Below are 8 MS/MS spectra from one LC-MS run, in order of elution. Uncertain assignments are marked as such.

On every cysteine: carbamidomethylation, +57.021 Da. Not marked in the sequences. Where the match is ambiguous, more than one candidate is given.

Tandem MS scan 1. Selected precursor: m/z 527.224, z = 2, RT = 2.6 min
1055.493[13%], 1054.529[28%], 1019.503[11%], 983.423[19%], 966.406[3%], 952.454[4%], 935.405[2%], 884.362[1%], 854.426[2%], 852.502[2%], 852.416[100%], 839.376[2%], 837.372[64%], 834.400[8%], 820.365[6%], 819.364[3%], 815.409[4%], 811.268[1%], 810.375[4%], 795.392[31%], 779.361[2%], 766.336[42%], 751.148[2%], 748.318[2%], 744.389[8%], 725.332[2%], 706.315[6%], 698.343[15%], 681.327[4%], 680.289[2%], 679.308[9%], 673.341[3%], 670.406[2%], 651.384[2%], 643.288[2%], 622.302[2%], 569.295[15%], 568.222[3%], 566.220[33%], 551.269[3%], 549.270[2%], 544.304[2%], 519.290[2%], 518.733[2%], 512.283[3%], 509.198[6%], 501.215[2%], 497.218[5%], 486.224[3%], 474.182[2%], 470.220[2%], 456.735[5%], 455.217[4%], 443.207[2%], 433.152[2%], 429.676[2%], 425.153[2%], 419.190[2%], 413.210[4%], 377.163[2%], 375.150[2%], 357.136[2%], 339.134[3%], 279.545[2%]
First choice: SEASLGDSCK [very strong, 99%]
Fragment ions: y4 at 509.20, y5 at 566.22, y6 at 679.31, y7 at 766.34, y8 at 837.37, y8^2 at 419.19, y9 at 966.41, b4 at 375.15, y7-H2O at 748.32, y8-H2O at 819.36, b4-H2O at 357.14, b5-H2O at 470.22

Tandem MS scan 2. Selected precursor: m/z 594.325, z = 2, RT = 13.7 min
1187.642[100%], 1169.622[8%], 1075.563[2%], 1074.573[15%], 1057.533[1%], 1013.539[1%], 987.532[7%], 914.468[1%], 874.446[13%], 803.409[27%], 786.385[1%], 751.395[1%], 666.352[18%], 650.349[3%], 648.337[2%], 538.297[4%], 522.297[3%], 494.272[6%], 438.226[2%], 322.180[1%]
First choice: LSLAHQTYVR [very strong, 99%]
Fragment ions: y4 at 538.30, y5 at 666.35, y6 at 803.41, y7 at 874.45, y8 at 987.53, y8^2 at 494.27, y9 at 1074.57, b5 at 522.30, b6 at 650.35, b7 at 751.40, b8 at 914.47, b9 at 1013.54, y5-H2O at 648.34, y6-NH3 at 786.39, y9-NH3 at 1057.53, precursor at 1187.64

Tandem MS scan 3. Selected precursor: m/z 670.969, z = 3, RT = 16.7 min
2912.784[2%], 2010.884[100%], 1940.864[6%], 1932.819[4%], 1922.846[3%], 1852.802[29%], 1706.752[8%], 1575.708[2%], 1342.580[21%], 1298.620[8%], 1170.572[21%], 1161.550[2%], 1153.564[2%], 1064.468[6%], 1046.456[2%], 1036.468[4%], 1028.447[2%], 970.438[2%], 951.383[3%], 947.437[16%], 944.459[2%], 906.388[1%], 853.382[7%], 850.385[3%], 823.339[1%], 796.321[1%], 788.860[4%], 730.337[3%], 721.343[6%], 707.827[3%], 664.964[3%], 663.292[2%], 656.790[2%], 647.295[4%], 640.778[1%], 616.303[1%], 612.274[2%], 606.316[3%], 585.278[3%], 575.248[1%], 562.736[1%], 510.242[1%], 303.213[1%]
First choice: ASFEYDHTLPEDSTDKR [very strong, 99%]
Fragment ions: y2 at 303.21, y5 at 606.32, y6 at 721.34, y7 at 850.39, y8 at 947.44, y11 at 1298.62, y13^2 at 788.86, y14^2 at 853.38, y15 at 1852.80, y16^2 at 970.44, b8 at 951.38, b9 at 1064.47, y16-NH3 at 1922.85, b9-H2O at 1046.46, a9 at 1036.47, precursor-H2O^3 at 664.96, precursor at 2010.88

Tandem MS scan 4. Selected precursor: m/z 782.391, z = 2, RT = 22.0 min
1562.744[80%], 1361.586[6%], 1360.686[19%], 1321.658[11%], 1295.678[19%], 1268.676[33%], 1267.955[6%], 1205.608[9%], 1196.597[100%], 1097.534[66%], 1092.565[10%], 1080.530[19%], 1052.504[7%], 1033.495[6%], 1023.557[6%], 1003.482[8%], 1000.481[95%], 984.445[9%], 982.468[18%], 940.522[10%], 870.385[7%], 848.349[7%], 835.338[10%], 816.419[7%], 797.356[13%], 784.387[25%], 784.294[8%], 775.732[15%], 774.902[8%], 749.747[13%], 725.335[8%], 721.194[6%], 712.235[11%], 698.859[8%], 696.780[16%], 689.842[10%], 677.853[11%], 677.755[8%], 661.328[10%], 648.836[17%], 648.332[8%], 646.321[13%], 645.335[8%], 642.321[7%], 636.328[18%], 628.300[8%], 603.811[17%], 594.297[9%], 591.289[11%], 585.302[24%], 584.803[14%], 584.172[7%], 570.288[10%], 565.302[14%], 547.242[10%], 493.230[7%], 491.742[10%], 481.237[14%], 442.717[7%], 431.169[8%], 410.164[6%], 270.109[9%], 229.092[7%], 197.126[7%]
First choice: no peptide assigned

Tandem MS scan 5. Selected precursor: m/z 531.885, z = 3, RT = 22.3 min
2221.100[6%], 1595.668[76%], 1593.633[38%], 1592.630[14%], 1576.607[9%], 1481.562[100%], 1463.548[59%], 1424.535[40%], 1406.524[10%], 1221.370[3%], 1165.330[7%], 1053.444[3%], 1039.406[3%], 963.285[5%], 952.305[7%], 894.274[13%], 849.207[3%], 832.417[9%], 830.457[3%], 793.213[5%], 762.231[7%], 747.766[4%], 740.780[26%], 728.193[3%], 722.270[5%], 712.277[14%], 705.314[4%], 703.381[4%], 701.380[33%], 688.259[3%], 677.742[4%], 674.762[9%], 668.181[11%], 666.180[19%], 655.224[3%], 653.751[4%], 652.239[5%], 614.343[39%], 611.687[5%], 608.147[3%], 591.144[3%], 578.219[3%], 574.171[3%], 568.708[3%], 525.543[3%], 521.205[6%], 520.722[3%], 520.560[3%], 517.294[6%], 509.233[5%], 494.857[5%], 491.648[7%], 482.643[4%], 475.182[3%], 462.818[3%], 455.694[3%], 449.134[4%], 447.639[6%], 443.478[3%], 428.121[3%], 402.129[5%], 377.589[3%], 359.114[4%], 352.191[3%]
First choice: IGGPDDGPMSPEQIK with an iron(III) ion in place of three protons (+52.911 Da); the site is not settled [strong, 90%]
Fragment ions: y4 at 517.29, y5 at 614.34, y6 at 701.38, y7 at 832.42, y13^2 at 712.28, y13^3 at 475.18, y14^2 at 740.78, b6 at 608.15, b8 at 762.23, y12-H2O^2 at 674.76, y13-NH3 at 1406.52, precursor at 1593.63

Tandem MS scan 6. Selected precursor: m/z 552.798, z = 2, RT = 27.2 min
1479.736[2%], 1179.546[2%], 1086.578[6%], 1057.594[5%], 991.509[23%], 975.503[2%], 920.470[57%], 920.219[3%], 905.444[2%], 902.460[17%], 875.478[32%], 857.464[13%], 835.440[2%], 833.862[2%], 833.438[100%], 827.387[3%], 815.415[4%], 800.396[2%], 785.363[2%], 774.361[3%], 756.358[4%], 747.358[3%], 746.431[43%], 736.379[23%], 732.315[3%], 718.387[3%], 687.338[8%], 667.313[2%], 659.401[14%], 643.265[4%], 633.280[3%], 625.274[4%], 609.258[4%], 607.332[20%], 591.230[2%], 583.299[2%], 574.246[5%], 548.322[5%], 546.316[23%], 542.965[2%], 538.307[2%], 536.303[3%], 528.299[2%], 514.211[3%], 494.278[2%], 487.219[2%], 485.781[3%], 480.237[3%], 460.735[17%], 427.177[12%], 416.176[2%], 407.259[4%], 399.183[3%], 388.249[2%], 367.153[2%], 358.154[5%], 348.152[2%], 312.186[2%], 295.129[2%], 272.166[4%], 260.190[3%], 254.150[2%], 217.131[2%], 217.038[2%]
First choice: DLESIGTQLK at M+1 [very strong, 99%]
Fragment ions: y2 at 260.19, y3 at 388.25, y5 at 546.32, y6 at 659.40, y7 at 746.43, y8 at 875.48, b3 at 358.15, y5-H2O at 528.30, y8-H2O at 857.46, y9-H2O^2 at 485.78, b4-H2O at 427.18

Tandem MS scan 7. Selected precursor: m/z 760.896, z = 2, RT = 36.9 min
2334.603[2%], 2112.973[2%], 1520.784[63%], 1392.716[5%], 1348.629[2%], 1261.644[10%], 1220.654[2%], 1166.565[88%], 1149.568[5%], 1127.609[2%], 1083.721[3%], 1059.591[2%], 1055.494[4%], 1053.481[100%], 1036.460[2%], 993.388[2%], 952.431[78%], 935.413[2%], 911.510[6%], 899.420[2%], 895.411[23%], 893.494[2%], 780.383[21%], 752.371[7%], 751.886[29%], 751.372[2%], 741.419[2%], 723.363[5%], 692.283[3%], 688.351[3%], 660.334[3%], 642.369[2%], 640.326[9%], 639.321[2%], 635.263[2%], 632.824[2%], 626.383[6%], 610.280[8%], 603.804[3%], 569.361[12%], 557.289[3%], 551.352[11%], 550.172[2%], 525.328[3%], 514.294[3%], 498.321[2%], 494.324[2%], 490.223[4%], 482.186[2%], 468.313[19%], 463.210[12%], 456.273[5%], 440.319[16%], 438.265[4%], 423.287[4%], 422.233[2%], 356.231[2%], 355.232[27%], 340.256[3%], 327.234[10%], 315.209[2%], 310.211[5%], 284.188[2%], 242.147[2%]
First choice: AGLILTGN(+0.98)GLFSDNK [very strong, 99%]
Fragment ions: y4 at 463.21, y5 at 610.28, y6 at 723.36, y7 at 780.38, y8 at 895.41, y9 at 952.43, y10 at 1053.48, y11 at 1166.57, y12^2 at 640.33, y13 at 1392.72, b3 at 242.15, b4 at 355.23, b5 at 468.31, b6 at 569.36, b7 at 626.38, b8 at 741.42, b10 at 911.51, y9-NH3 at 935.41, y10-NH3 at 1036.46, y12-H2O at 1261.64, y13-NH3^2 at 688.35, b6-H2O at 551.35, b10-H2O at 893.49, b12-H2O at 1127.61, a5 at 440.32, precursor-H2O^2 at 751.89, precursor at 1520.78, int(LIL) at 340.26

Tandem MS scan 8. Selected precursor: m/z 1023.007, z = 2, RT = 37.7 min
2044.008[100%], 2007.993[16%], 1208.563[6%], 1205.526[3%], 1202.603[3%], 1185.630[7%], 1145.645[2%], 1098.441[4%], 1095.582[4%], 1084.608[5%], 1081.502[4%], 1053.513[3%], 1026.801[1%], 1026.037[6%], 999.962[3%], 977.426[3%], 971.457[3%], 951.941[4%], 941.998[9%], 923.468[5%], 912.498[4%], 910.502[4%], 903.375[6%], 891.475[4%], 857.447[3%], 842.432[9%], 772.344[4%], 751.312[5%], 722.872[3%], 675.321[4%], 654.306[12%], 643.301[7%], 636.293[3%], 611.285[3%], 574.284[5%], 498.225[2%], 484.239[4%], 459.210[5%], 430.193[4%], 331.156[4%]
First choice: GPDTITSGLEVIWTSEPNK at M+1 [strong, 85%]; something else [very weak, 15%]
Fragment ions: y5 at 574.28, y6 at 675.32, y10 at 1202.60, b5 at 484.24, b9 at 842.43, b10 at 971.46, b7-H2O at 654.31, precursor at 2044.01

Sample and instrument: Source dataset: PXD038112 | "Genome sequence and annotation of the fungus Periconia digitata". Source species: Periconia digitata. The sample: strain: Y3 (CNCM I-4278); material: mycelium. Enzymatic digestion was performed using trypsin. Spectrometer: timsTOF Pro.